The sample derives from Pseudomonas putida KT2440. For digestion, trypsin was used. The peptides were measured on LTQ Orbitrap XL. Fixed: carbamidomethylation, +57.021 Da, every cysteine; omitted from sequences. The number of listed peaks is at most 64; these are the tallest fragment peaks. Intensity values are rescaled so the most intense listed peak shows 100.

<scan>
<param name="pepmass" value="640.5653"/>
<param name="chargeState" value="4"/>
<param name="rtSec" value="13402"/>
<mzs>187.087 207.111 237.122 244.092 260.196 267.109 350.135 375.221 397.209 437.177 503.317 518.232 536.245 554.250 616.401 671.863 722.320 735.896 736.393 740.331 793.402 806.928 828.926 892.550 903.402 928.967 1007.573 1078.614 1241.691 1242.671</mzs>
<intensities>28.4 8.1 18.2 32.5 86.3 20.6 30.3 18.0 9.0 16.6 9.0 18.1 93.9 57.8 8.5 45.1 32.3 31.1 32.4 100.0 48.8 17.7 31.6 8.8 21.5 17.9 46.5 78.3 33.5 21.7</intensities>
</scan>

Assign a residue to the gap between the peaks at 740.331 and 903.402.
The spacing comes out at 163.071. That corresponds to tyrosine (Y), residue mass 163.063.

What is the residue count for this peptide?
22 residues in total.

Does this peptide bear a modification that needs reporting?
None to report.

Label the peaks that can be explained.
260.196: y2 +LK
375.221: y3 +D
503.317: y4 +K
616.401: y5 +L
892.550: y7 +YL
1007.573: y8 +D
1078.614: y9 +A
1241.691: y10 +Y
671.863: y11(2+) +T
735.896: y13(2+) +GA
793.402: y14(2+) +D
828.926: y15(2+) +A
267.109: b2 +EH
554.250: b5 +TSV
740.331: b6 +W
903.402: b7 +Y
437.177: b4-H2O
536.245: b5-H2O
722.320: b6-H2O
244.092: internal-ADG
350.135: internal-YAD
736.393: y13(2+)+i

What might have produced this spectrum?
EHTSVWYADGATYADYLLKDLK, very strong, 99%

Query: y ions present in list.
y2, y3, y4, y5, y7, y8, y9, y10, y11, y13, y14 and y15.